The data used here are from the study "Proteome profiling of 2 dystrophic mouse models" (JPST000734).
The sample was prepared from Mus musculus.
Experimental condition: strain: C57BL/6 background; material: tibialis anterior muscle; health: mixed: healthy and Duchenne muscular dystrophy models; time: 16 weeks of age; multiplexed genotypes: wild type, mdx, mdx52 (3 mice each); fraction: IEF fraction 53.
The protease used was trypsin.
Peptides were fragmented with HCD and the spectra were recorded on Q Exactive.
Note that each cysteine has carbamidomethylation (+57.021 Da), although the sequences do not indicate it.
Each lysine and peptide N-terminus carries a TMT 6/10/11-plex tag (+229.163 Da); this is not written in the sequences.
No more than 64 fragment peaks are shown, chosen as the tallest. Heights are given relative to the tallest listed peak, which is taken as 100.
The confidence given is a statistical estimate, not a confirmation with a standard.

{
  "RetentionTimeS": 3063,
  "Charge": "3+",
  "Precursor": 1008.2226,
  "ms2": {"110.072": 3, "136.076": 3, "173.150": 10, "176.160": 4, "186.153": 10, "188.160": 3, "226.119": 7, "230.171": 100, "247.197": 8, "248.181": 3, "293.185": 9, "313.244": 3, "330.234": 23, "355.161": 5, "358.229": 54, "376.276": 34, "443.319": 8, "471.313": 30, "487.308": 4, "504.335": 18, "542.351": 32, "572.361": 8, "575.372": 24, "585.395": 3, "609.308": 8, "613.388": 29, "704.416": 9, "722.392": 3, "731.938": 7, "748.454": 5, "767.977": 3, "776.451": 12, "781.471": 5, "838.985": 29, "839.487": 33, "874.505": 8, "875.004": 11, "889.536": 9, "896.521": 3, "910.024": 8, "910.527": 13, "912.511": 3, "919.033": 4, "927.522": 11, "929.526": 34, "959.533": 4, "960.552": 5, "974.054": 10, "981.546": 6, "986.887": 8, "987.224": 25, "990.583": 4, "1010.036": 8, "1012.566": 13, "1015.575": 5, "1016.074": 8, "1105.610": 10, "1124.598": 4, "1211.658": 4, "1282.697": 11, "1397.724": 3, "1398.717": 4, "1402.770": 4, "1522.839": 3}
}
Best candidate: QLAAYITDKVDAAQM(ox)PQEAQK, 99%
Chemical formula: C124[13C]12H223N30[15N]3O41S | Calculated monoisotopic mass: 3021.6414 Da | Explained intensity: 83% | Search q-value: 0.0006 | Taxon: Mus musculus | Precursor neutral mass: 3021.646 Da | Stretches of unproven order: P16-Q17
Fragment assignments: immonium Y (136.076), int PQ (226.119), tag ion (230.171), a1 (330.234), int PQE (355.161), b1 (358.229), y1 (376.276), a2 (443.319), b2 (471.313), y2-NH3 (487.308), y2 (504.335), b3 (542.351), int DKV (572.361), y3 (575.372), a4 (585.395), b4 (613.388), y4 (704.416), b9^2 (731.938), a5 (748.454), b5 (776.451), b10^2 (781.471), b11^2 (838.985), b11^2 isotope (839.487), b12^2 (874.505), b12^2 isotope (875.004), b6 (889.536), b13^2 (910.024), b13^2 isotope (910.527), y6 (929.526), y13^2 (959.533), b14^2 (974.054), precursor-CH4SO^3 (986.887), precursor-CH4SO^3 isotope (987.224), b7 (990.583), y7-CH4SO (1012.566), b8 (1105.610), y9-CH4SO (1211.658), y10-CH4SO (1282.697), y11-CH4SO (1397.724), y11-CH4SO isotope (1398.717)